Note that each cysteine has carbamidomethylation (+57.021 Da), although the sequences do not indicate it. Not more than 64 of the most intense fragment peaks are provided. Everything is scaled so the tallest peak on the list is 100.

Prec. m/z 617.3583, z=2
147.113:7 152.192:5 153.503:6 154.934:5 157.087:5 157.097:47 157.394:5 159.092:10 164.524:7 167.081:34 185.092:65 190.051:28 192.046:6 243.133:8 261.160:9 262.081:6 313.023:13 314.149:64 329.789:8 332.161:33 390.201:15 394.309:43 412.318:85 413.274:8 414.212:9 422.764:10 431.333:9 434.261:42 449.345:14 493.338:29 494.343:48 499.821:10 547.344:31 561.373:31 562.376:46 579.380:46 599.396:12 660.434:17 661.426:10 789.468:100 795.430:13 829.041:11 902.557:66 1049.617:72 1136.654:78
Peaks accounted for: {"147.113": "y1", "434.261": "y4", "547.344": "y5", "660.434": "y6", "789.468": "y7", "902.557": "y8", "1049.617": "y9", "1136.654": "y10", "185.092": "b2", "332.161": "b3", "167.081": "b2-18", "314.149": "b3-18", "157.097": "a2", "243.133": "LE internal", "261.160": "FL internal", "390.201": "FLE internal"}
Match: PSFLEIISSIK [firm]
Modified residues: none | Elemental formula: C58H96N12O17 | Monoisotopic mass: 1232.7016 Da | Error: +0.3 ppm | Explained intensity: 56% | Cleavages seen: 8 of 10 | Protein match: Insulin-like growth factor 1 receptor (IGF1R, P08069) | Species: Homo sapiens | Precursor neutral mass: 1232.702 Da | Order not fixed by the main ion series: S8-I10

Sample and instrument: Origin (species): Homo sapiens. Proteolysis was carried out with trypsin. These are HCD spectra.